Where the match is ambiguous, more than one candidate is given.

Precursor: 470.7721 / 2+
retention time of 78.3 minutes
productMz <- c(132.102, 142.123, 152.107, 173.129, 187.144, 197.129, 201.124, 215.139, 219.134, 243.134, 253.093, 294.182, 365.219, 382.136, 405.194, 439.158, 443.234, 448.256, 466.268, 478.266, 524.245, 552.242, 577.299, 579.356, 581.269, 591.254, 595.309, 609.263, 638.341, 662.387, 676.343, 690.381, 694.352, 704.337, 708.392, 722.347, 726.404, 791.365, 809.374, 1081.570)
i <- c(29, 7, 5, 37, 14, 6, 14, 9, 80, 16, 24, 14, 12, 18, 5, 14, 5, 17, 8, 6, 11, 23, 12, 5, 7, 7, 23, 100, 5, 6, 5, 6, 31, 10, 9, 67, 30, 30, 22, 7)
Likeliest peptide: LTPPVATEL
Confidence: strong
Molecular formula: C43H73N9O14 | Calculated monoisotopic mass: 939.5277 Da | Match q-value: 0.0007 | Source protein: Cell cycle and apoptosis regulator protein 2 (CCAR2, Q8N163) | Position in protein: 34-42 | Neutral mass: 939.530 Da
What each peak is:
132.102 → y1
187.144 → a2
197.129 → b2-H2O
215.139 → b2
243.134 → y2-H2O
294.182 → b3-H2O
579.356 → b6
662.387 → b7-H2O
708.392 → y7-H2O
726.404 → y7
Probably mixed in: DHEGLGISI (2+, m/z 470.74): y2 219.134, b2 253.093, b3 382.136, b4 439.158, b5 552.242, b6 609.263, b7 722.347, b8 809.374

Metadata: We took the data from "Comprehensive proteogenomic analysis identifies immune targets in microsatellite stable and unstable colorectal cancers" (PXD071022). Sample species: Homo sapiens. Sample conditions: material: primary tumor tissue (colon); clinical group: colorectal adenocarcinoma; extract: HLA class I peptides (W6/32 immunoprecipitation). No digest: the peptides were measured without adding a protease. Measurements were performed with Orbitrap Ascend as the instrument.